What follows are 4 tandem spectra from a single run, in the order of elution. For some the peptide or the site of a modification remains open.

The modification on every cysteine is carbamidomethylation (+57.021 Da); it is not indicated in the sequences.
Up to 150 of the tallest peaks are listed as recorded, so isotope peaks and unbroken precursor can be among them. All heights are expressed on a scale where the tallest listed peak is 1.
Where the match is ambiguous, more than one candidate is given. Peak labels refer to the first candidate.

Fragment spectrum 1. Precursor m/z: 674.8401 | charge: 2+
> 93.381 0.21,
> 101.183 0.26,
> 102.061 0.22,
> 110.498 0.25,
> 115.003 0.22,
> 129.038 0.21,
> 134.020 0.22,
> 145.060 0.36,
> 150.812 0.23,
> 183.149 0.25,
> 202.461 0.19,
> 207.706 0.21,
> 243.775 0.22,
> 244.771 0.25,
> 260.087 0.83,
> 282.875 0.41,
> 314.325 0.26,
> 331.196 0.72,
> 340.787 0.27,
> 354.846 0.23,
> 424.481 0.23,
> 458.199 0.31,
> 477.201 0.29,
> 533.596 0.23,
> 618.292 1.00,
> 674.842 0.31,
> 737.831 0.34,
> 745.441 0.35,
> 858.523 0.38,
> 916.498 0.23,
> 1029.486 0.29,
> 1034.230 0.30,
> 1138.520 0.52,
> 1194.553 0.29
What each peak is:
145.060	b2
260.087	b3
331.196	y3
674.842	parent 2+
745.441	y7
858.523	y8
Leading candidate: SGDACITVLTPSK, high, 85%

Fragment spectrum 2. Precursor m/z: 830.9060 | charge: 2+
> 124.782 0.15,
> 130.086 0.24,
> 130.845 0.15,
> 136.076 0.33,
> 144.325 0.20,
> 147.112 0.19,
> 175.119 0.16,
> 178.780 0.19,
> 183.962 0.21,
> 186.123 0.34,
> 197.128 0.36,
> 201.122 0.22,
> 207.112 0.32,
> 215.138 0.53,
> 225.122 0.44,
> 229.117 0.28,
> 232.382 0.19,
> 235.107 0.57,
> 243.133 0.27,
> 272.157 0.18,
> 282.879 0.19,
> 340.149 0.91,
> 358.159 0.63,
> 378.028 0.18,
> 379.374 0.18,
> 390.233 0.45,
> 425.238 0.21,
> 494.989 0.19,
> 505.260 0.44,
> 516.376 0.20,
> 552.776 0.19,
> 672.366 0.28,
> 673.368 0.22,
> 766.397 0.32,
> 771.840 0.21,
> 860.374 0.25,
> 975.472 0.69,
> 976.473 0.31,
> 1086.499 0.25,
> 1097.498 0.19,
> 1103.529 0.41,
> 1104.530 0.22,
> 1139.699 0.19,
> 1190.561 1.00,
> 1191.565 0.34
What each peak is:
130.086	y1-NH3
147.112	y1
201.122	internal LS
215.138	a2
225.122	b2-H2O
229.117	internal LD
243.133	b2
340.149	b3-H2O
358.159	b3
390.233	y4
505.260	y5
1086.499	y10-NH3
1103.529	y10
1104.530	y10 iso1
1190.561	y11
1191.565	y11 iso1
Leading candidate: ELDLSNNELQDSGVK, moderate, 80%; alternatively ELDLTNNDLQDSGVK, very low, 10%
The fragments do not clearly separate these candidates.

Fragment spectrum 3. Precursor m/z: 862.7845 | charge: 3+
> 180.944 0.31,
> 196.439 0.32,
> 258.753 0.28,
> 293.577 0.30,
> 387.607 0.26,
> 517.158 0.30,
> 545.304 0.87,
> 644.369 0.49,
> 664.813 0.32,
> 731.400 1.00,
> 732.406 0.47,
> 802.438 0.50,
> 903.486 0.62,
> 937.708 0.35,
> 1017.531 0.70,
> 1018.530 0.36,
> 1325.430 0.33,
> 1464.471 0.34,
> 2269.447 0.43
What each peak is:
545.304	y5
644.369	b6
731.400	y7
732.406	y7 iso1
802.438	y8
903.486	y9
Leading candidate: STVDLKPDTQVDRLN(deam)TASVSPSVR, very low, 25%; alternatively STVDLKPDTQ(deam)VDRLNTASVSPSVR, very low, 20%; alternatively STVDLKPDTQVDRLNTASVSPSVR picked at isotope +1, very low, 10%
The 1 Da shift has two readings: isotope or deamidation.

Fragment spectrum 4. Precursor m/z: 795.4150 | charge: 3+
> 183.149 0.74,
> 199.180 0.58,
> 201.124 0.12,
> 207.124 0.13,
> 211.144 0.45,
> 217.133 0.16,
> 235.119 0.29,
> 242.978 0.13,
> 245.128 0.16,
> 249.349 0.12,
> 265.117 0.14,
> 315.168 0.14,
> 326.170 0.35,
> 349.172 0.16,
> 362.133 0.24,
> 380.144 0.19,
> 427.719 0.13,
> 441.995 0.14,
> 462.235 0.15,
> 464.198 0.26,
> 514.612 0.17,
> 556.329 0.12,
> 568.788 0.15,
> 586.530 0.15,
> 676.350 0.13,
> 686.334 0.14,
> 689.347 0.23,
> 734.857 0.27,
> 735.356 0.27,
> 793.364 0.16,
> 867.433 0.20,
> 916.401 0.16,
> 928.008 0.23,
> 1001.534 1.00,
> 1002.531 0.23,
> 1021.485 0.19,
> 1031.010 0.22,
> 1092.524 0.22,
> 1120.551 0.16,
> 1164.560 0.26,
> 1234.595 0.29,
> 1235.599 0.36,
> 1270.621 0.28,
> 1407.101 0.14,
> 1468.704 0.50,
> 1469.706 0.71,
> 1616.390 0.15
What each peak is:
199.180	a2
326.170	internal PLD
349.172	y3
362.133	internal DTY-H2O
380.144	internal DTY
464.198	y4
676.350	y6
686.334	y13 2+
689.347	internal PLDTYV
734.857	y14 2+
735.356	y14 2+ iso1
1021.485	y9
1092.524	y10
1234.595	y12
1235.599	y12 iso1
1468.704	y14
1469.706	y14 iso1
Leading candidate: LLPLDTYVPHAAAVMDLVDSDK picked at isotope +1, high, 90%

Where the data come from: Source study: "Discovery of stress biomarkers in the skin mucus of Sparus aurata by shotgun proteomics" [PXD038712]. The sample comes from Sparus aurata. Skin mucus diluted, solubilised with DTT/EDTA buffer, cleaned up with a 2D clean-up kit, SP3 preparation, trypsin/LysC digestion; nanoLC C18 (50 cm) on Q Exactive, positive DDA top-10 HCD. The sample: material: skin mucus; treatment: hypoxia. The peptides result from digestion with trypsin. Spectrometer: Q Exactive.